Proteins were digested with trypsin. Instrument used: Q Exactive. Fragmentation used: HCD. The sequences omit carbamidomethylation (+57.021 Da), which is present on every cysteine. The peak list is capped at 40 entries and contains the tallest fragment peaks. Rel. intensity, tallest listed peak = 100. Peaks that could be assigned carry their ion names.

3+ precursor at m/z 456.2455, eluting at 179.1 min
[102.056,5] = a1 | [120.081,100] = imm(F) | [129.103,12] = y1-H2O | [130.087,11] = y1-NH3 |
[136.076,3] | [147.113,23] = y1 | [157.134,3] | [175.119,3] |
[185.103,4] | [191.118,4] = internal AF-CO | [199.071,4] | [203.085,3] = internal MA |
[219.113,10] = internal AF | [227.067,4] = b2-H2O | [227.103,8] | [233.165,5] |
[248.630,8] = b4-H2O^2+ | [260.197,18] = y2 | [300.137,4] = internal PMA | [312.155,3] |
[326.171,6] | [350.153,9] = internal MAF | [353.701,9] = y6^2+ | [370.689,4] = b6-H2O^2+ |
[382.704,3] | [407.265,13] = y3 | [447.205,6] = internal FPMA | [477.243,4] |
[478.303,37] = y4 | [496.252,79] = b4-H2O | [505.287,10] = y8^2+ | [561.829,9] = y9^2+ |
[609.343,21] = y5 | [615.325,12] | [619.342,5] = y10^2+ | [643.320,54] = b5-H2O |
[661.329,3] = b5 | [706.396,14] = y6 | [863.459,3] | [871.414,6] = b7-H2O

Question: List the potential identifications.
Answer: EDIRFPMAFIK, probability 99%

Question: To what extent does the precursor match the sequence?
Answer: Calculated m/z: 456.2444; error: +2.3 ppm.

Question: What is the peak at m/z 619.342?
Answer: That peak, m/z 619.342, is y10^2+: the last 10 residues (DIRFPMAFIK), charge 2+.

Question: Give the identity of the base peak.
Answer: m/z 120.081 is due to imm(F), that is, the immonium ion of phenylalanine.